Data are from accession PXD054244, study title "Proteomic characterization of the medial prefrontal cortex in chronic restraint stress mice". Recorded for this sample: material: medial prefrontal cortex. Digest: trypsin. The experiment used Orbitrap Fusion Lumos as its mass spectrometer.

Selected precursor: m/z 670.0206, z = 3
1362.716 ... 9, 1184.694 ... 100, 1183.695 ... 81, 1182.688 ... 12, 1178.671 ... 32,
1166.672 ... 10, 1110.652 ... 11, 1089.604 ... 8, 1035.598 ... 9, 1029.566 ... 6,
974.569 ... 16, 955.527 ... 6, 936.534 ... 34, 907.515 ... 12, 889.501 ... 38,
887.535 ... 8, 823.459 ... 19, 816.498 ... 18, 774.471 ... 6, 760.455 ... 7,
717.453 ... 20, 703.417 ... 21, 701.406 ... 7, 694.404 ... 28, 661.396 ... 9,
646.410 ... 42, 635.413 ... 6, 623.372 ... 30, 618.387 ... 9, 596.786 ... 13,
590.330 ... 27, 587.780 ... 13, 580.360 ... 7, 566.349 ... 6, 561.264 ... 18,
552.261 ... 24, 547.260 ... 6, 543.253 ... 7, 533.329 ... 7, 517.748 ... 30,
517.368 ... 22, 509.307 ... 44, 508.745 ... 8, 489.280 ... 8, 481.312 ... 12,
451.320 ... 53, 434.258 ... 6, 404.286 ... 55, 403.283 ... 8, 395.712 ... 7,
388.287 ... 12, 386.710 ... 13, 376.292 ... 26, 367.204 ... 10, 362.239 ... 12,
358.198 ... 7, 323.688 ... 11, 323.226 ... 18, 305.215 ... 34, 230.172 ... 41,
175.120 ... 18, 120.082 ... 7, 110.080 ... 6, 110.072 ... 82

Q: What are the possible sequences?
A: [+304.2071]-GFHSGEDSALITTAAAR (0.99)

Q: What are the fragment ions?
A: 175.120 -> y1, 489.280 -> y5, 590.330 -> y6, 703.417 -> y7, 816.498 -> y8, 887.535 -> y9, 974.569 -> y10, 1089.604 -> y11, 362.239 -> b1, 509.307 -> b2, 323.688 -> b3++, 367.204 -> b4++, 395.712 -> b5++, 517.748 -> b7++, 561.264 -> b8++, 596.786 -> b9++, 358.198 -> b4-H2O++, 386.710 -> b5-H2O++, 508.745 -> b7-H2O++, 552.261 -> b8-H2O++, 587.780 -> b9-H2O++, 481.312 -> a2, 110.072 -> imm. H, 120.082 -> imm. F, 305.215 -> cleaved tag
Probably co-isolated: [+304.2071]-AVELGDK[+304.2071] [z=2] - 451.320 -> y1, 566.349 -> y2, 623.372 -> y3, 717.453 -> b4, 774.471 -> b5, 889.501 -> b6